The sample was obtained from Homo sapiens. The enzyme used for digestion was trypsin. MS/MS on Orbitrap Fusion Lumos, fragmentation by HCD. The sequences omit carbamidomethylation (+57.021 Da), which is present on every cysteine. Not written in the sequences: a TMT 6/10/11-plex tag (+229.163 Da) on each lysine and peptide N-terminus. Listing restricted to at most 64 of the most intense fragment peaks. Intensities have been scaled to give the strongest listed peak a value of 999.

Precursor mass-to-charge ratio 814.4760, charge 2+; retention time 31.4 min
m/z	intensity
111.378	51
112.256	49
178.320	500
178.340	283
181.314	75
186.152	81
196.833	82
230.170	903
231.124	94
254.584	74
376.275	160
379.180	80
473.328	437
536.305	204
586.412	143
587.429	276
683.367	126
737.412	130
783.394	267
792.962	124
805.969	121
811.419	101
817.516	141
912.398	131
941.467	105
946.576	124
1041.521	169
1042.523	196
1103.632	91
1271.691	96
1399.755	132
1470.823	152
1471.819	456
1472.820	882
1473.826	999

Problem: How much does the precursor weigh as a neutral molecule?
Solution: Computed: 1626.937 Da. Method: (m/z − 1.00728) × 2.

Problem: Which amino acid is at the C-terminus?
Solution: K = lysine.

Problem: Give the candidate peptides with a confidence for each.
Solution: KTEQFCK, probability 99%

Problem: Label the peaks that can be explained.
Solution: 230.17 tag ion, 376.28 y1, 536.31 y2, 587.43 b1, 683.37 y3, 805.97 precursor-NH3++, 817.52 b3, 1041.52 y6, 1042.52 y6 isotope